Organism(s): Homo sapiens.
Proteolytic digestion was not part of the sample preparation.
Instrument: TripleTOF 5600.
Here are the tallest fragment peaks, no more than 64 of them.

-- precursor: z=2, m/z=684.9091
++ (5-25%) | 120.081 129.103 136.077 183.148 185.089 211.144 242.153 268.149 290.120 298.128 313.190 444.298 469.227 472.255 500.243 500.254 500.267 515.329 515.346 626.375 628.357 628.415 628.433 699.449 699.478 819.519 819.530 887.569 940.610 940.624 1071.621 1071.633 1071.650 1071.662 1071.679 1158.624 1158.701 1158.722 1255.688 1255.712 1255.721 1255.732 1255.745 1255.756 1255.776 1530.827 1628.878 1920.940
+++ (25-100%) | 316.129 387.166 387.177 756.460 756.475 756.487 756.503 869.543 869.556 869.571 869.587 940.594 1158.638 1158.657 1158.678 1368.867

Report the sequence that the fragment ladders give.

Charge 2+ and m/z 684.9091 put the neutral mass of the precursor at 1367.804 Da.

y ladder, starting at 19.018 for water plus a proton, read from the C-terminus:
y(n) 444.298: +425.280 = a gap, left open
y(n) 515.329: +71.031 = A
y(n) 628.415: +113.086 = L/I
y(n) 699.449: +71.034 = A
y(n) 756.475: +57.026 = G
y(n) 869.556: +113.081 = L/I
y(n) 940.594: +71.038 = A
y(n) 1071.633: +131.039 = M
y(n) 1158.657: +87.024 = S
y(n) 1255.721: +97.064 = P
Remaining mass between the last y ion and MH+: 113.09 = L/I

Beginning at a proton (1.007), read the b ions from the N-terminus:
b2 211.144: +210.137 = perhaps L/I + P (order unknown)
b(n) 500.254: +289.110 = a gap, left open

The steps fix LPSMALGALA<gap 425.280>, where a mass stands for residues that they leave open. I and L are not distinguished.

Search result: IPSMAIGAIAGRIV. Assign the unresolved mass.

The gap of 425.280 is GRIV, calculated 425.275.
Its calculated mass is 1367.796 Da, and the precursor gives 1367.804.

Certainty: 0.99
Marked peaks: 183.148 (a2); 211.144 (b2); 242.153 (int AIG); 290.120 (int SMA); 313.190 (int AIGA); 316.129 (int PSM); 387.166 (int PSMA); 444.298 (y4); 472.255 (a5); 500.254 (b5); 515.329 (y5); 628.357 (y13^2); 628.415 (y6); 699.449 (y7); 756.475 (y8); 869.556 (y9); 940.594 (y10); 1071.633 (y11); 1158.657 (y12); 1255.721 (y13)